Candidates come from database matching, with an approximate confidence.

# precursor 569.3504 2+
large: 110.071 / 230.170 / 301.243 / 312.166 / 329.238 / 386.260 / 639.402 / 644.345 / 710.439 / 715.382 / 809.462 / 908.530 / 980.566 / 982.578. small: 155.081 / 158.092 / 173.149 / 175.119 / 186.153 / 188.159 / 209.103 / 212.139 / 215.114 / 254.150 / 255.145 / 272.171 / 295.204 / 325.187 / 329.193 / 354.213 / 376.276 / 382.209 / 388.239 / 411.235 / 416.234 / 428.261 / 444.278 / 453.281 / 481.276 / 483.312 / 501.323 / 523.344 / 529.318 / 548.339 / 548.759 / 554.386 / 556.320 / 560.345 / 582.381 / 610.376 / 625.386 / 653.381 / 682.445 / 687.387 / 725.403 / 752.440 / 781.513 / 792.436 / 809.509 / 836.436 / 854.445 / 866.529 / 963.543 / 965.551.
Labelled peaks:
- y1, 175.119
- y2, 272.171
- y3, 329.193
- y4, 428.261
- y6, 556.320
- y8, 752.440
- y9, 809.462
- b1, 329.238
- b2, 386.260
- b3, 483.312
- b4, 582.381
- b5, 639.402
- b6, 710.439
- b7, 809.509
- b8, 866.529
- y1-NH3, 158.092
- y2-NH3, 255.145
- y3-NH3, 312.166
- y4-NH3, 411.235
- y9-NH3, 792.436
- a1, 301.243
- a4, 554.386
- a6, 682.445
- a7, 781.513
- precursor-H2O^2, 560.345
- internal GP, 155.081
- internal GPV, 254.150
- internal PVGA, 325.187
- internal PVGAVG, 481.276
- tag ion, 230.170
Peptide: (+229.16)-VGPVGAVGPR
Certainty: secure, 99%
Modified residues: a TMT 6/10/11-plex tag on the N-terminus; Molecular formula: C48[13C]4H89N14[15N]O13; Error: -0.6 ppm; Bonds covered: 9 of 9; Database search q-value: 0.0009; Source protein: Collagen alpha-2(I) chain (Col1a2, Q01149); Organism: Mus musculus; Observed mass: 1136.686 Da; Specificity: one end was not made by the enzyme; Order taken from the database: none

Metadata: The material is from Mus musculus. Ex vivo enhanced RNA interactome capture (eRIC) was used to define the RNA-bound proteomes of mouse brain, kidney and liver, comparing UV-crosslinked organ cryosections with non-crosslinked controls and with the total proteome input. Proteins were proteolysed with trypsin. The peptides were measured on Orbitrap Fusion Lumos.